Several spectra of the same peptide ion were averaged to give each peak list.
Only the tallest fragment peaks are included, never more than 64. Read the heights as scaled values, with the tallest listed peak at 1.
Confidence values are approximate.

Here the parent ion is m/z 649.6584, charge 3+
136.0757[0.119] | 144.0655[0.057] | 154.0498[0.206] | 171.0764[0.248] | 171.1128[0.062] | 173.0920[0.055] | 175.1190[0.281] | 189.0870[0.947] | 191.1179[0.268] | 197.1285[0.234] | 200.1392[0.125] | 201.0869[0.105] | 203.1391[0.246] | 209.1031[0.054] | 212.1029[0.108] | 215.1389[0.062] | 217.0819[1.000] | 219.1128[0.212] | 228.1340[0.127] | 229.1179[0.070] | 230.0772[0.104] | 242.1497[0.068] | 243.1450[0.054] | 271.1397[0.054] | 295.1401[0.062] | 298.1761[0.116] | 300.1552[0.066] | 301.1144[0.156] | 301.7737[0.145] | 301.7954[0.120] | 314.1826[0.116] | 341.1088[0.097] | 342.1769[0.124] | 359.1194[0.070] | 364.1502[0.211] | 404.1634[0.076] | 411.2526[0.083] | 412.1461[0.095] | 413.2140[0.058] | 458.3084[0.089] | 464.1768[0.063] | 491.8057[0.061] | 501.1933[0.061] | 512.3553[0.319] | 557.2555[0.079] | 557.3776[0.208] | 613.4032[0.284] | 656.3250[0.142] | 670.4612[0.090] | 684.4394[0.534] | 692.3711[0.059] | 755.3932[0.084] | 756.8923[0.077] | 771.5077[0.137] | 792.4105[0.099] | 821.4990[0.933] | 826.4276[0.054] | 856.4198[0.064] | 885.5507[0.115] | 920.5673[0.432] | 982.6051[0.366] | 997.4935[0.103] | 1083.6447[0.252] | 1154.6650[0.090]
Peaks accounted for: [(175.1190, "y1"), (512.3553, "y4"), (613.4032, "y5"), (684.4394, "y6"), (821.4990, "y7"), (411.2526, "y7^2+"), (920.5673, "y8"), (1154.6650, "y10"), (692.3711, "y12^2+"), (756.8923, "y13^2+"), (792.4105, "y14^2+"), (217.0819, "b2"), (364.1502, "b3"), (189.0870, "a2"), (173.0920, "AT internal"), (191.1179, "FA-CO internal"), (201.0869, "AE internal"), (209.1031, "HA internal"), (219.1128, "FA internal"), (230.0772, "ND internal"), (301.1144, "NDA internal"), (341.1088, "END-H2O internal"), (359.1194, "END internal"), (464.1768, "NDAY internal"), (136.0757, "Y immonium")]
First choice: SEFAENDAYVHATPLI[Methyl]R (99%)
Modifications: methylation on I16; Chemical formula: C87H131N23O28; Monoisotopic mass: 1945.9534 Da; Matched intensity: 59%; Protein: Dihydrolipoyllysine-residue acetyltransferase component of pyruvate dehydrogenase complex (aceF, P06959); Location: 318-334; Organism: Escherichia coli; Stretches of unproven order: S1-E2, N6-D7, A8-Y9, P14-I16

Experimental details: The material is from Escherichia coli. Peptides were fragmented with HCD.